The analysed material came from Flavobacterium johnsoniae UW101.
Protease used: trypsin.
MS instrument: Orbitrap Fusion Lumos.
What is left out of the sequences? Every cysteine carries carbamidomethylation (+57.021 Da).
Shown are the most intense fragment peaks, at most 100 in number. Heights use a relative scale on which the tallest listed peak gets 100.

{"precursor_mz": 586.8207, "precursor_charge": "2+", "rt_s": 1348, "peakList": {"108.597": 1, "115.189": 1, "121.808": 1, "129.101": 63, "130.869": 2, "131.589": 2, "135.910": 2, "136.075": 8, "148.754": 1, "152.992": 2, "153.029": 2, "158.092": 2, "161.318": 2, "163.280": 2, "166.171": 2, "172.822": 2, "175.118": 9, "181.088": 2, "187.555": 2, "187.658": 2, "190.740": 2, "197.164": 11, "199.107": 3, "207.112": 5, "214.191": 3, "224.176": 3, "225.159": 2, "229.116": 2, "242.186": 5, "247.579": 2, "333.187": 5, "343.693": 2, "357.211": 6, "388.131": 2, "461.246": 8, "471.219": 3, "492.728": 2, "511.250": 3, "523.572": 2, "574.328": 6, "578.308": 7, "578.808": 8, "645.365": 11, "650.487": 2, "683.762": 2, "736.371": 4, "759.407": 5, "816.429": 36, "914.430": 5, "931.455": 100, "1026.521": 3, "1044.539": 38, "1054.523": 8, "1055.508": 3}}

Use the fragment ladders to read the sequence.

The 2+ precursor at m/z 586.8207 corresponds to a neutral mass of 1171.627 Da.

y series, read from the C-terminus, starting from water plus a proton (19.018):
y1 175.118: +156.100 = R
y3 333.187: +158.069 = a gap consistent with A + S, or G + T
y4 461.246: +128.059 = Q
y5 574.328: +113.082 = L/I
y6 645.365: +71.037 = A
y7 759.407: +114.042 = N
y8 816.429: +57.022 = G
y9 931.455: +115.026 = tentatively D
y10 1044.539: +113.084 = L/I
Final y -> MH+: 128.10 = K

From a start of one proton (1.007), the b ions read from the N-terminal end:
b2 242.186: +241.179 = a gap consistent with K + L/I
b3 357.211: +115.025 = tentatively D

These steps get as far as KL[gap 115.025]GNALQ[gap 158.069]R, leaving the gaps open. Each L may be isoleucine.

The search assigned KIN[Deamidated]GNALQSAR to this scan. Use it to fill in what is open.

N[Deamidated] weighs 115.027, for the gap of 115.025.
SA weighs 158.069, for the gap of 158.069.
Calculated mass 1171.631 Da; observed 1171.627 Da.

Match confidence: 99%
Peaks accounted for:
175.118	y1
333.187	y3
461.246	y4
574.328	y5
645.365	y6
759.407	y7
816.429	y8
931.455	y9
1044.539	y10
242.186	b2
357.211	b3
158.092	y1-NH3
914.430	y9-NH3
1026.521	y10-H2O
224.176	b2-H2O
225.159	b2-NH3
511.250	b5-NH3
214.191	a2
578.308	p-NH3++
229.116	internal IN[Deamidated]
578.808	p-NH3++ M+1